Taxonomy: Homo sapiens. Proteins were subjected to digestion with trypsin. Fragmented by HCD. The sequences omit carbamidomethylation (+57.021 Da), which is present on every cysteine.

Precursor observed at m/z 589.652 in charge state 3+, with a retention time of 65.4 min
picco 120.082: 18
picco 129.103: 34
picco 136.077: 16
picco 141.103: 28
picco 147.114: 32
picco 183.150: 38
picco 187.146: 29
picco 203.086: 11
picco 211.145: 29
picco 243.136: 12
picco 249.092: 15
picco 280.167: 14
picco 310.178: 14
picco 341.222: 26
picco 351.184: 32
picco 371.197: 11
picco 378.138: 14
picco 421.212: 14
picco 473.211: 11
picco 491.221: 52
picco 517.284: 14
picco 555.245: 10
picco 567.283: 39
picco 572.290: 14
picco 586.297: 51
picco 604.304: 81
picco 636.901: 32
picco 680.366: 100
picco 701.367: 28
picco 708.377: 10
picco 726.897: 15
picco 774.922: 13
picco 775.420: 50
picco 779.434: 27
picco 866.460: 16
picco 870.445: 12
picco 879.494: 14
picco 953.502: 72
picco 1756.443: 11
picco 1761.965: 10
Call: M(+15.99)TELLPLSSVLEQYK
Confidence: 0.99
Other possibilities: -
Explained intensity: 66% | Bonds covered: 12 of 14 | From protein: Noelin-2 (OLFM2, O95897) | Protein's organism: Homo sapiens
What each peak is: y1 (147.114) | y2 (310.178) | y4 (567.283) | y5 (680.366) | y6 (779.434) | y7 (866.460) | y8 (953.502) | b2 (249.092) | b3 (378.138) | b4 (491.221) | b5 (604.304) | b6 (701.367) | y1-H2O (129.103) | y3-NH3 (421.212) | b4-H2O (473.211) | b5-H2O (586.297) | int LP-CO (183.150) | int LP (211.145) | int EL (243.136) | int LEQ (371.197) | immonium Y (136.077)